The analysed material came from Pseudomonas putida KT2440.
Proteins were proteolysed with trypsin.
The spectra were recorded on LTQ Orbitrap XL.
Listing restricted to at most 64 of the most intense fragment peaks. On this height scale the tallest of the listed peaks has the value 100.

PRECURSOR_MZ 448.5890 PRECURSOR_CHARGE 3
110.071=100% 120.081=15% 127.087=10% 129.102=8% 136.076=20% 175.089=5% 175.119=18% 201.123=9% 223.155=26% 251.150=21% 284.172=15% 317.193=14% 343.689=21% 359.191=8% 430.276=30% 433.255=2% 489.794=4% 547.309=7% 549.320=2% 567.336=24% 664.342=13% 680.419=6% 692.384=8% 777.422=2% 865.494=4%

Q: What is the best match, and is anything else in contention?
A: HLDLGQLHLAAR [near certain]

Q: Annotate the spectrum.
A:
- Imm-H, 110.071
- y4, 430.276
- a2, 223.155
- y5, 567.336
- b2, 251.150
- y1, 175.119
- y5(2+), 284.172
- y3, 317.193
- b6, 664.342
- y10(2+), 547.309
- y6, 680.419
- y9(2+), 489.794
- y8, 865.494
- b7, 777.422
- y8(2+), 433.255

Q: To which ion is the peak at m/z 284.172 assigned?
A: m/z 284.172 is assigned as y5(2+), that is, the last 5 residues (HLAAR), charge 2+.